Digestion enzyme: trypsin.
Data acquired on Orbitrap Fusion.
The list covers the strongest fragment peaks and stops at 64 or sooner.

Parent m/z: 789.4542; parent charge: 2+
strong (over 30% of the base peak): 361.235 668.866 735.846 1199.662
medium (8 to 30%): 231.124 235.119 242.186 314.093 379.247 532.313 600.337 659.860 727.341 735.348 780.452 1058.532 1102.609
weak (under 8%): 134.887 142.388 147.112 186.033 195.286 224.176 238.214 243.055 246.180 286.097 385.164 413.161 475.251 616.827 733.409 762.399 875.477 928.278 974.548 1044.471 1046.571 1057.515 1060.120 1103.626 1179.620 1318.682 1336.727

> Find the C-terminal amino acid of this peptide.
Residue: lysine (K).

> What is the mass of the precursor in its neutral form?
It is 1576.894 Da, since (m/z − 1.00728) × 2 gives that value.

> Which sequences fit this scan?
IKHPGAVLTEGQTVK
Certainty: very high

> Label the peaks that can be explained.
- 147.112: y1
- 246.180: y2
- 532.313: y5
- 762.399: y7
- 875.477: y8
- 974.548: y9
- 1102.609: y11
- 1199.662: y12
- 600.337: y12^2
- 1336.727: y13
- 668.866: y13^2
- 242.186: b2
- 379.247: b3
- 1103.626: b11
- 659.860: y13-18^2
- 224.176: b2-18
- 361.235: b3-18
- 780.452: p-18^2
- 235.119: internal HP

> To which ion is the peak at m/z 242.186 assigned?
The ion b2 accounts for m/z 242.186: the first 2 residues (IK), charge 1+.